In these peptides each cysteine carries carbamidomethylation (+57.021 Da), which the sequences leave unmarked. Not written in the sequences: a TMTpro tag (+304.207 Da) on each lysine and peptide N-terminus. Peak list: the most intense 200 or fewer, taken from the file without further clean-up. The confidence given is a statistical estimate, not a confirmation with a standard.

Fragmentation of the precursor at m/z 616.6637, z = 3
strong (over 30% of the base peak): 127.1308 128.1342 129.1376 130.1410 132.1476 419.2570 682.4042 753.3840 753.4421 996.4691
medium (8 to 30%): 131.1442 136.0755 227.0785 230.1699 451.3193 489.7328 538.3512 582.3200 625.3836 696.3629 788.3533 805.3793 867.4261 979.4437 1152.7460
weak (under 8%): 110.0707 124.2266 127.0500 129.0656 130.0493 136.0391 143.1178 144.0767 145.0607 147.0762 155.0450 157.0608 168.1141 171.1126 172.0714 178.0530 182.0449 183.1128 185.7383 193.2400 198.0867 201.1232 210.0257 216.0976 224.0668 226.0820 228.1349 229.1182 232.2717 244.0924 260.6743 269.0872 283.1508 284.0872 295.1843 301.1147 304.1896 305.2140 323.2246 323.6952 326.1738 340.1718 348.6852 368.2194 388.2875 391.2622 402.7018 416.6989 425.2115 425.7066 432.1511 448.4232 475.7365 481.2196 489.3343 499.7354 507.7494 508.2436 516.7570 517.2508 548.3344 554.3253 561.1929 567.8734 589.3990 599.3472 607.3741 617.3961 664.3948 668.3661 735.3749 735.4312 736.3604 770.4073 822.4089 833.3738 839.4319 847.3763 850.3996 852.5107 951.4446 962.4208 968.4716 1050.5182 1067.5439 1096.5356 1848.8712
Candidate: NYNGNEVAGSSK
Confidence: 0.99
PTMs: only the fixed ones
Matched intensity: 83%
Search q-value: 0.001
Specificity: one end was not made by the enzyme
Order not fixed by the main ion series: none
Annotation: 127.0500 internal-GS-H2O, 127.1308 reporter, 128.1342 reporter, 129.0656 internal-AG, 129.1376 reporter, 130.1410 reporter, 131.1442 reporter, 132.1476 reporter, 136.0755 immonium Y, 143.1178 internal-VA-CO, 144.0767 internal-NG-CO, 145.0607 internal-GS, 171.1126 internal-VA, 172.0714 internal-NG, 198.0867 internal-AGS-H2O, 201.1232 internal-EV-CO, 216.0976 internal-AGS, 226.0820 internal-NE-H2O, 228.1349 internal-VAG, 229.1182 internal-EV, 244.0924 internal-NE, 260.6743 y2-H2O^2, 301.1147 internal-GNE, 304.1896 y3-H2O^2, 305.2140 intact tag, 368.2194 y5-H2O^2, 391.2622 a1, 419.2570 b1, 451.3193 y1, 538.3512 y2, 554.3253 a2, 582.3200 b2, 607.3741 y3-H2O, 625.3836 y3, 664.3948 y4-H2O, 668.3661 a3, 682.4042 y4, 696.3629 b3, 735.3749 b4-H2O, 735.4312 y5-H2O, 736.3604 b4-NH3, 753.3840 b4, 753.4421 y5, 839.4319 a5, 850.3996 b5-NH3, 852.5107 y6, 867.4261 b5, 968.4716 a6, 979.4437 b6-NH3, 996.4691 b6

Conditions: The sample was digested using trypsin. Acquisition instrument: Orbitrap Exploris 480. Peaks come from MaxQuant's processed lists, in which most multiply charged fragments are given as 1+.